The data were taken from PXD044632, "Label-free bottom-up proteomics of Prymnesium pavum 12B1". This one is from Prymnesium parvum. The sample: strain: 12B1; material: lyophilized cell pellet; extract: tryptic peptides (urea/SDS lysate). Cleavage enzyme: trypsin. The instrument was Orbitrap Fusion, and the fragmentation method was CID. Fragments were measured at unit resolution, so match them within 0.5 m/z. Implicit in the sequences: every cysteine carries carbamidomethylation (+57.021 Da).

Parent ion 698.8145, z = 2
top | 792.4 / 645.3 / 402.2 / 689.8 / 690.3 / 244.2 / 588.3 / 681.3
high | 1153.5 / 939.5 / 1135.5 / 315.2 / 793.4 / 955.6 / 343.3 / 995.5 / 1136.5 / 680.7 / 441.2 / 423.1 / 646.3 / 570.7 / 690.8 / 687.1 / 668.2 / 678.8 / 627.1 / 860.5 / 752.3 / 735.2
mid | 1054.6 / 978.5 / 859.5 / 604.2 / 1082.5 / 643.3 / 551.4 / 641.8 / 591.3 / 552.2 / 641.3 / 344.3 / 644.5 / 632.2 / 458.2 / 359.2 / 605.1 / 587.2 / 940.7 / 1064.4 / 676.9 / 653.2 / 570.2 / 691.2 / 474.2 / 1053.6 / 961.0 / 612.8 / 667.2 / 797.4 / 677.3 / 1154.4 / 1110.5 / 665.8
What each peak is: 244.2 = y2; 315.2 = y3; 402.2 = y4; 588.3 = y5; 645.3 = y6; 792.4 = y7; 939.5 = y8; 1053.6 = y9; 1110.5 = y10; 612.8 = y12^2; 641.3 = y13^2; 458.2 = b6; 752.3 = b8; 995.5 = b10; 1082.5 = b11; 1153.5 = b12; 441.2 = b6-NH3; 587.2 = b7-H2O; 735.2 = b8-NH3; 1064.4 = b11-H2O; 1135.5 = b12-H2O; 689.8 = p-H2O^2; 646.3 = y6 M+1; 793.4 = y7 M+1; 1136.5 = b12-H2O M+1; 1154.4 = b12 M+1
Peptide matches: {"DGGGGNFFGWSAPK": 0.99}
PTMs: none
Elemental formula: C64H85N17O19
Calculated monoisotopic mass: 1395.6208 Da
Precursor error: -4.5 ppm
Matched intensity: 57%
Protein match: Uncharacterized protein (AB1Y20_017495, A0AB34JNG4)
Position in protein: 78-91
Observed mass: 1395.614 Da
Residues whose order the peaks leave open: P13-K14